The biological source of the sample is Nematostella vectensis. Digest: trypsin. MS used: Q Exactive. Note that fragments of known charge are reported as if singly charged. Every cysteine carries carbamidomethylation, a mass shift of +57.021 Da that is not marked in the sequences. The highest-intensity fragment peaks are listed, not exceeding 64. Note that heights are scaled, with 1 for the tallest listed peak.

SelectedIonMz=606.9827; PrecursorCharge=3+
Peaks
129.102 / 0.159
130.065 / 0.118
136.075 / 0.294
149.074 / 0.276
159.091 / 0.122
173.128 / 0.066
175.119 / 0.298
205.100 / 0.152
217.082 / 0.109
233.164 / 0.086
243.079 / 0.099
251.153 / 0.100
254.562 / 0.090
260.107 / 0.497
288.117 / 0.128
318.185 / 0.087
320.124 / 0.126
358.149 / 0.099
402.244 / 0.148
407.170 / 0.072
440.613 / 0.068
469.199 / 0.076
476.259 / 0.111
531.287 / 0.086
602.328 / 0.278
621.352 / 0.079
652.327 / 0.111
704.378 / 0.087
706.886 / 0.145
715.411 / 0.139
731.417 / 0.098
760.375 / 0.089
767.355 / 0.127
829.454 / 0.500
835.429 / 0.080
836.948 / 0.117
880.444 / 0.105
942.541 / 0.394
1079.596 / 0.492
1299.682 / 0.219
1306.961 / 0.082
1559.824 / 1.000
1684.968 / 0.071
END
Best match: MQFLGYHLNIAEVGAR
P(correct): 0.99
Modified residues: none | Precursor error: +0.9 ppm | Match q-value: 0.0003 | Neutral mass: 1817.926 Da | Order not fixed by the main ion series: M1-Q2, G5-Y6, V13-A15
What each peak is: {"y14": 1559.82, "y8": 829.45, "b2": 260.11, "y10": 1079.60, "y9": 942.54, "y1": 175.12, "Imm-Y": 136.08, "y6": 602.33, "y12": 1299.68, "y4": 402.24, "y13++": 706.89, "y7": 715.41, "int HL": 251.15, "int GYH": 358.15, "b2-NH3": 243.08, "y5": 531.29}